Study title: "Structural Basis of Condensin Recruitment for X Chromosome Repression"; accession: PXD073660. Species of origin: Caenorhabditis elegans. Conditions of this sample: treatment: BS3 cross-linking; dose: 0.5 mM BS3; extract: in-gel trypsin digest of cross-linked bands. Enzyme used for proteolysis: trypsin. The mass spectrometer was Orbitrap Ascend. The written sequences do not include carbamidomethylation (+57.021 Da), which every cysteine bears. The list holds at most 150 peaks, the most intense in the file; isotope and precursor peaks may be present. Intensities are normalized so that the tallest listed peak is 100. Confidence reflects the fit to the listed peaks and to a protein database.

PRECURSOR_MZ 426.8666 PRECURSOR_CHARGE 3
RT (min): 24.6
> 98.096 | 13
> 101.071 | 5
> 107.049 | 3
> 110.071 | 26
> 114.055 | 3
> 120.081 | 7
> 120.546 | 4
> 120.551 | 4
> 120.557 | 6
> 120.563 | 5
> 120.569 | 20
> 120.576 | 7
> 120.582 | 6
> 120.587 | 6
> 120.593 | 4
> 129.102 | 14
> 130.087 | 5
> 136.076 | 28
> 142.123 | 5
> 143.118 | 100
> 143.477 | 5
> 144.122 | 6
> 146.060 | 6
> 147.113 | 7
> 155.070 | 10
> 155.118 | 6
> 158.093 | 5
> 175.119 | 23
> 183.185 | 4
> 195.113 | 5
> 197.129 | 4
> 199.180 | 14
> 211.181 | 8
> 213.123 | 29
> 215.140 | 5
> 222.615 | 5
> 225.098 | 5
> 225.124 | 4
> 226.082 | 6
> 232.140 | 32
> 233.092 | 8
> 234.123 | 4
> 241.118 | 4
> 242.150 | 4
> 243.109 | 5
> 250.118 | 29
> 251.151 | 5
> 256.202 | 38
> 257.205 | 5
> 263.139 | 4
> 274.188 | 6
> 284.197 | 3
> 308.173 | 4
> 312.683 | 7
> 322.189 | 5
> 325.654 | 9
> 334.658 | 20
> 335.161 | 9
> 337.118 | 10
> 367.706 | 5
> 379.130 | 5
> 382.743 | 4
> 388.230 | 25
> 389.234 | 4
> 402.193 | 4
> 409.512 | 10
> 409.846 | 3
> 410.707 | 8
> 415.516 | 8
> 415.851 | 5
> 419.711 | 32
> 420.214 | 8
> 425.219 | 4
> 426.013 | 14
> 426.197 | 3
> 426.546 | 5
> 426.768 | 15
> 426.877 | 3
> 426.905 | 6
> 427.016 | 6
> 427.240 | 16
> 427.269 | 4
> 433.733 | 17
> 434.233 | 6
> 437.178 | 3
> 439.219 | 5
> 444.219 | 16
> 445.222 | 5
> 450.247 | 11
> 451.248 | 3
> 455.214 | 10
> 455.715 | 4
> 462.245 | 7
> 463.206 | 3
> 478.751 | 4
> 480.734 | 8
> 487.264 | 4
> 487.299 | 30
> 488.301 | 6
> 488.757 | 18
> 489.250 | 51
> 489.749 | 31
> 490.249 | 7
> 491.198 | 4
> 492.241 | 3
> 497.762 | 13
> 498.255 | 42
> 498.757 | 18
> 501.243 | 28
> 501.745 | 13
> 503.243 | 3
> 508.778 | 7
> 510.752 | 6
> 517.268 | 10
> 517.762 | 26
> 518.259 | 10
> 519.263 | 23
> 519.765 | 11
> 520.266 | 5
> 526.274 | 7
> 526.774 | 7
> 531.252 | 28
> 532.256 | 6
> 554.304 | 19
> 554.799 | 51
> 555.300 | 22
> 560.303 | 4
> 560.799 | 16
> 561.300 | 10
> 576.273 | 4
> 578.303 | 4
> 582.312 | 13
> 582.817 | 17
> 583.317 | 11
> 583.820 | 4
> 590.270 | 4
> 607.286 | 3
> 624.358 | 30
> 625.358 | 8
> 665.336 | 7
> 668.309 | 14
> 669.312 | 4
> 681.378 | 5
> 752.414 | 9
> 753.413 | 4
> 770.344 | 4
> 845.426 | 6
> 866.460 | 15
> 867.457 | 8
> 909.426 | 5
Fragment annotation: 175.12 y1, 232.14 y2, 444.22 y4, 222.62 y4++, 531.25 y5, 668.31 y6, 334.66 y6++, 419.71 y8++, 501.24 y9++, 158.09 y1-NH3, 325.65 y6-H2O++, 410.71 y8-H2O++, 492.24 y9-H2O++, 250.12 a2, 308.17 GIH internal, 437.18 HSPD internal, 110.07 imm(H), 136.08 imm(Y), 335.16 y6++ 13C, 420.21 y8++ 13C, 445.22 y4 13C, 501.75 y9++ 13C, 532.26 y5 13C, 669.31 y6 13C
Possible identities:
1. NYYGIHSPDGR - 99%
Mods: none; Elemental formula: C56H79N17O18; Precursor mass error: -0.7 ppm; Peptide ends: one end was not made by the enzyme; Residues the ladder does not order: N1-Y2, G4-I5, P8-D9